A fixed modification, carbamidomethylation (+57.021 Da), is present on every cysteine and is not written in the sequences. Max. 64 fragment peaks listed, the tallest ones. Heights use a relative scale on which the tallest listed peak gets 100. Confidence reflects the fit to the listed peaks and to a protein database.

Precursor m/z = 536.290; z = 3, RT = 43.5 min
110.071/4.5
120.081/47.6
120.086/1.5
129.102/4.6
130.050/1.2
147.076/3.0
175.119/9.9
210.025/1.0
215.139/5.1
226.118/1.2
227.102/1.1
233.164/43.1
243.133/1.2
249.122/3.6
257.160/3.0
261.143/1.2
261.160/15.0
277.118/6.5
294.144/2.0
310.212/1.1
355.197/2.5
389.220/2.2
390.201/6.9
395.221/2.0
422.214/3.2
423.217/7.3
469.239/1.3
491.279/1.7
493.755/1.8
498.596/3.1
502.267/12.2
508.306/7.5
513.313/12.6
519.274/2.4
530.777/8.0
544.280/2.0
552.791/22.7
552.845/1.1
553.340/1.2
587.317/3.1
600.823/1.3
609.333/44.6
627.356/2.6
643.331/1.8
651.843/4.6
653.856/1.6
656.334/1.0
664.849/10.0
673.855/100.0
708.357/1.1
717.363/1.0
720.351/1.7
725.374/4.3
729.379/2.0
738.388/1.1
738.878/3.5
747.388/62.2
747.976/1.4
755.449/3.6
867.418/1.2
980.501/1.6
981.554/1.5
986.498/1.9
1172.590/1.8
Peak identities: 120.081 [imm. F] | 175.119 [y_1] | 215.139 [internal IT] | 226.118 [internal PQ] | 233.164 [a_2] | 243.133 [internal EI] | 249.122 [internal FE-28] | 257.160 [y_4^2+] | 261.160 [b_2] | 277.118 [internal FE] | 390.201 [b_3] | 493.755 [y_8-17^2+] | 498.596 [y_12^3+] | 502.267 [y_8^2+] | 513.313 [y_4] | 544.280 [y_9-17^2+] | 552.791 [y_9^2+] | 600.823 [y_10-17^2+] | 609.333 [y_10^2+] | 627.356 [y_5] | 664.849 [y_11-18^2+] | 673.855 [y_11^2+] | 708.357 [b_12-17^2+] | 738.388 [y_12-18^2+] | 738.878 [y_12-17^2+] | 747.388 [y_12^2+] | 755.449 [y_6] | 980.501 [b_8] | 986.498 [y_8-17]
Possible sequences:
1. LFEITPEKNPQLR + a sodium ion in place of a proton (+21.982 Da) (site open) (confidence 90%)
Precursor neutral mass: 1605.848 Da

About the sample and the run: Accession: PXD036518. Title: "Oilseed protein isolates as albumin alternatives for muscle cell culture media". The digest was prepared with trypsin. Instrument: Orbitrap Exploris 480, HCD.